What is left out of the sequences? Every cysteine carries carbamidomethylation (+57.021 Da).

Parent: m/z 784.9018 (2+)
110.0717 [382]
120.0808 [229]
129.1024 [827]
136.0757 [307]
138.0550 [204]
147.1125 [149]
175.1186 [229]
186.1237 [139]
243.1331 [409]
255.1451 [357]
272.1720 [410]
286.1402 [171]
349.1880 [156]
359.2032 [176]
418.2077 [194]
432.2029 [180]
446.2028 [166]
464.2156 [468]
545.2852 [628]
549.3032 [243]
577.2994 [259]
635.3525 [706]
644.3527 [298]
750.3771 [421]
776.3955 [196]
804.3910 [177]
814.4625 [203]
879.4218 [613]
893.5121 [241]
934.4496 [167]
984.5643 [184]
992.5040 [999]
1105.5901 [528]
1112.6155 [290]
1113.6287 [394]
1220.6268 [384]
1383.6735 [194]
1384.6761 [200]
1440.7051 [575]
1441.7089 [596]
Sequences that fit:
* KGYDIIEDLYSPR, confident, 99%
Calculated mass: 1567.7882 Da
Error: +0.5 ppm
Intensity explained: 65%
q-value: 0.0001
Measured neutral mass: 1567.789 Da
Stretches of unproven order: L9-Y10
Explained peaks:
175.12 → y1
272.17 → y2
359.20 → y3
635.35 → y5
750.38 → y6
879.42 → y7
992.50 → y8
1105.59 → y9
1220.63 → y10
1383.67 → y11
1440.71 → y12
186.12 → b2
349.19 → b3
464.22 → b4
577.30 → b5
934.45 → b8
255.15 → y2-NH3
446.20 → b4-H2O
549.30 → a5
776.40 → p-NH3²⁺
243.13 → int IE
136.08 → immonium Y
1384.68 → y11 M+1
1441.71 → y12 M+1

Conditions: The protease here was trypsin. Instrument: Q Exactive.